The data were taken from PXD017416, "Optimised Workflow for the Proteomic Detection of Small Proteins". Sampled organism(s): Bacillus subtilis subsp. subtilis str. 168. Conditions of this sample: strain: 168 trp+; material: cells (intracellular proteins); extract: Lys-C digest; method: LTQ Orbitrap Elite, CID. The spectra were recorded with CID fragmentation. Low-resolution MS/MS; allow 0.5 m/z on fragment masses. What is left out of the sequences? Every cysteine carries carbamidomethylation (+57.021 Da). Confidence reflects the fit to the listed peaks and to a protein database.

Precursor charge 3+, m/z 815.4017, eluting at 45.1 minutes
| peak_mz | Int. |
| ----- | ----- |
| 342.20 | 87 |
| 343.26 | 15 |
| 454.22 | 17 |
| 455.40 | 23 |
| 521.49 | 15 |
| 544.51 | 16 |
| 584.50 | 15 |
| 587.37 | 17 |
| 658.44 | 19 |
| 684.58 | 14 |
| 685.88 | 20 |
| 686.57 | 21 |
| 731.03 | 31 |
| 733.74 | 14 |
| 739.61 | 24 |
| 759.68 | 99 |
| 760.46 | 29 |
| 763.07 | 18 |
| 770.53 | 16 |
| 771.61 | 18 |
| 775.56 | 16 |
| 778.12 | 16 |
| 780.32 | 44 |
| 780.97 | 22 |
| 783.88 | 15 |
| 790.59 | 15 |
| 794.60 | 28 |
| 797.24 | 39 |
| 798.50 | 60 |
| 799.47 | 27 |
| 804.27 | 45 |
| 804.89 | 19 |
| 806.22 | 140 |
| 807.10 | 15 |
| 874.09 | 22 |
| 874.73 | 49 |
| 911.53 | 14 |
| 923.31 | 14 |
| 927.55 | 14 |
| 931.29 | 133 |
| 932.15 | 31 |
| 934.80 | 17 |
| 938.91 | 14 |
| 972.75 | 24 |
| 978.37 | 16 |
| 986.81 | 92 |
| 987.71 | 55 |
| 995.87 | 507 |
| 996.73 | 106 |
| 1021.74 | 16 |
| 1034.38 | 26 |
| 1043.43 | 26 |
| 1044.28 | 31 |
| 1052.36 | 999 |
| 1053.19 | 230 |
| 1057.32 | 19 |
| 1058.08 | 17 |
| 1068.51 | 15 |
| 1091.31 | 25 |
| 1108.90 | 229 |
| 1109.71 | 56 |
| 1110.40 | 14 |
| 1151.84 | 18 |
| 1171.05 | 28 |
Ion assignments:
* 731.03 = y12 2+
* 759.68 = y13 2+
* 874.09 = y15 2+
* 931.29 = y16 2+
* 995.87 = y17 2+
* 1052.36 = y18 2+
* 1108.90 = y19 2+
* 739.61 = y19 3+
* 342.20 = b3
* 986.81 = y17-H2O 2+ or y17-NH3 2+
Call: NNIIENNDGPFENSTIQHIFK
Confidence in the match: 90%
Theoretical neutral mass: 2443.1768 Da | Error: +2.6 ppm | Intensity explained: 57% | Bond coverage: 7 of 20 | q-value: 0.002 | Source protein: Protein AroA(G) (aroA, P39912) | Organism: Bacillus subtilis